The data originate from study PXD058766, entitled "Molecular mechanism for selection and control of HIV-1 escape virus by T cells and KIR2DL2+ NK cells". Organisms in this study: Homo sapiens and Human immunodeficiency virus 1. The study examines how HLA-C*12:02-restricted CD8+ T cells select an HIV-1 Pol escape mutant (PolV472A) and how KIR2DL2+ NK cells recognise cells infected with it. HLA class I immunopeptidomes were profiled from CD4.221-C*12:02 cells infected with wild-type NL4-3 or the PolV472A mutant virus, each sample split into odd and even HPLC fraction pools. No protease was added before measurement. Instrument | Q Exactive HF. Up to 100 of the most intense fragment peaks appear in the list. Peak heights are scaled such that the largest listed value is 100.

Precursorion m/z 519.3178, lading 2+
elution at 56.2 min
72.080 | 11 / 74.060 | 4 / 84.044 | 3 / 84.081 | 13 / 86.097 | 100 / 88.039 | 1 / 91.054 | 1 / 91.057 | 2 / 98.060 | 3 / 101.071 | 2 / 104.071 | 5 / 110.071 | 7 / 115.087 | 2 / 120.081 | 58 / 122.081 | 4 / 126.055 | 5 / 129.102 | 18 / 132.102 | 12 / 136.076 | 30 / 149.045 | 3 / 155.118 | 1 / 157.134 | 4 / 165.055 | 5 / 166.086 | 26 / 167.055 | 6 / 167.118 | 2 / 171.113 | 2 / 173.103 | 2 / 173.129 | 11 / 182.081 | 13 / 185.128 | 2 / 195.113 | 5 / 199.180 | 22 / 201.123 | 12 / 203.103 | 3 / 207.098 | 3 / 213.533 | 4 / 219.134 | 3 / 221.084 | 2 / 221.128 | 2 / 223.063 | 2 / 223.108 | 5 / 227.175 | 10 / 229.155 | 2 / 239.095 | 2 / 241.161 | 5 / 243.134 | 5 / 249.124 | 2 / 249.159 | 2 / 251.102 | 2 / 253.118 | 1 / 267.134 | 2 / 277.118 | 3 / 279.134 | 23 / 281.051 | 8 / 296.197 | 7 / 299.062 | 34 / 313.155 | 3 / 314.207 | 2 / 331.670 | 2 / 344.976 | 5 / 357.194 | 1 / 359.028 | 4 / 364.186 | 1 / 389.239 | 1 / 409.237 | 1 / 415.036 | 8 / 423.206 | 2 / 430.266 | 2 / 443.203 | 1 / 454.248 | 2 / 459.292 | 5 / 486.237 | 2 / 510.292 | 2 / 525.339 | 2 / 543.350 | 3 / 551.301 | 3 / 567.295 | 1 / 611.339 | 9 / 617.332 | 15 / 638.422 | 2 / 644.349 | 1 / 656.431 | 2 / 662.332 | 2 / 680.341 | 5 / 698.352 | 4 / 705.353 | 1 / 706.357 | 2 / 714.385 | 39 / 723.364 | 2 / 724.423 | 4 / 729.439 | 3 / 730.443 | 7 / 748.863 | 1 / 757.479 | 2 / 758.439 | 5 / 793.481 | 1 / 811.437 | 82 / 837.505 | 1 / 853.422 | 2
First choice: LSLLTKTVY (prob. 0.99)
Modified residues: none | Molecular formula: C49H84N10O14 | Theoretical neutral mass: 1036.6168 Da | Mass error: +4.0 ppm | Matched intensity: 29% | Backbone bonds with an ion: 7 of 8 | Protein match: Zinc finger protein 292 (ZNF292, O60281) | Position in protein: 320-328 | Species: Homo sapiens | Measured neutral mass: 1036.621 Da
Fragment annotation: 86.10 [imm L/I] | 136.08 [imm Y] | 84.08 [imm K-NH3] | 182.08 [y1] | 201.12 [b2] | 72.08 [imm V] | 173.13 [a2] | 611.34 [y5] | 296.20 [b3-H2O] | 74.06 [imm T] | 724.42 [y6] | 314.21 [b3] | 656.43 [b6] | 430.27 [int TKTV] | 510.29 [y4] | 757.48 [b7] | 638.42 [b6-H2O] | 837.51 [y7] | 364.19 [y3-H2O]